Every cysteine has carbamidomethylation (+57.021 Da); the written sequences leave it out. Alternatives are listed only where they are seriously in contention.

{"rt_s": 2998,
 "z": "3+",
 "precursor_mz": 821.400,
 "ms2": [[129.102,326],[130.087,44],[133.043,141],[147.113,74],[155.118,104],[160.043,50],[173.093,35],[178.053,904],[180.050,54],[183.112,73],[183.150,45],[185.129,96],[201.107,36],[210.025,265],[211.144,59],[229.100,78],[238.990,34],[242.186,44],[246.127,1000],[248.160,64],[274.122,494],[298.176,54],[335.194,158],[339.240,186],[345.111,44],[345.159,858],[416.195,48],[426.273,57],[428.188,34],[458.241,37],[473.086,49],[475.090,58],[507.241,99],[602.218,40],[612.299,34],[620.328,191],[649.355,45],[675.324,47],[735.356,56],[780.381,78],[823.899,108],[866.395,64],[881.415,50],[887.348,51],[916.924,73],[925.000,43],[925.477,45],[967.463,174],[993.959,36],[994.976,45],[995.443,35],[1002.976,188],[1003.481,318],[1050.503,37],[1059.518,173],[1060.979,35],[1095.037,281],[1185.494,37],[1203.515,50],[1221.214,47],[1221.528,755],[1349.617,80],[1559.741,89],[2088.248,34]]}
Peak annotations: y1-H2O (129.102); y1-NH3 (130.087); a1 (133.043); y1 (147.113); internal-AT (173.093); internal-PL-CO (183.150); internal-LA (185.129); internal-PL (211.144); internal-LK (242.186); a2 (246.127); y2 (248.160); b2 (274.122); internal-SPL (298.176); y3 (335.194); internal-PLK (339.240); b3 (345.159); internal-SPLK (426.273); b4 (458.241); y5 (507.241); y6 (620.328); y12 2+ (675.324); y7 (735.356); y14 2+ (780.381); y15 2+ (823.899); y8 (866.395); y16 2+ (881.415); y17 2+ (916.924); y18 2+ (967.463); y19-H2O 2+ (993.959); y9 (995.443); y19 2+ (1002.976); y19 2+ isotope (1003.481); y20-H2O 2+ (1050.503); y20 2+ (1059.518); y21 2+ (1095.037); y11-H2O (1203.515); y11 (1221.528); y12 (1349.617); y14 (1559.741)
Best hit: CLALATADSPLKPEEMDLGDSTK
Conf.: 99%
Modified residues: only the fixed ones | Theoretical neutral mass: 2461.1716 Da | Intensity explained: 75% | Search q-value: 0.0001

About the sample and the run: The digestion used trypsin. Fragment spectra were generated by HCD and measured on Q Exactive.